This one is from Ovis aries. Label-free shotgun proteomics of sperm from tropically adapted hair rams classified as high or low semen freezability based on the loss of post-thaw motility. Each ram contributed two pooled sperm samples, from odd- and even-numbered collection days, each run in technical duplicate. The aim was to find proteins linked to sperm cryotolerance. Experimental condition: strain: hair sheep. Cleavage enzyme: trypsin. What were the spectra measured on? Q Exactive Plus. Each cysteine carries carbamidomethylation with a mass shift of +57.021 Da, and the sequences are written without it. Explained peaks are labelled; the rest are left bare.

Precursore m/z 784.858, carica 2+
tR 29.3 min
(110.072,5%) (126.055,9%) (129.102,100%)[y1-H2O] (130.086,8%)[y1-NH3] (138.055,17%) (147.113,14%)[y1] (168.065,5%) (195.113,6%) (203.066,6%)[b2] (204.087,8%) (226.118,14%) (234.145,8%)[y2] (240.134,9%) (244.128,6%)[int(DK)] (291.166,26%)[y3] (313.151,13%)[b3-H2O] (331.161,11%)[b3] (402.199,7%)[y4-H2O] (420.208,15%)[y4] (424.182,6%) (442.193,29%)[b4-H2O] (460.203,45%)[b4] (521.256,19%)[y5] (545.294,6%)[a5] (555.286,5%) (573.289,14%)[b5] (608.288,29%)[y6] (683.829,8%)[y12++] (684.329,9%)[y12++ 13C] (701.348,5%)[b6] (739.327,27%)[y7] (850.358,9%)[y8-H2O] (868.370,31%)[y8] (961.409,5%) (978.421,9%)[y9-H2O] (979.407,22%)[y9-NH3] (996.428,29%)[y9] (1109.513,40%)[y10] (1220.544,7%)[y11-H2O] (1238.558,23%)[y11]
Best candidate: SDKELQEMSTEGSK
Certainty: 0.99
Molecular formula: C62H105N17O28S; Share of listed intensity explained: 86%; Backbone bonds with an ion: 12 of 13; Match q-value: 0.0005; Termini: one end was not made by the enzyme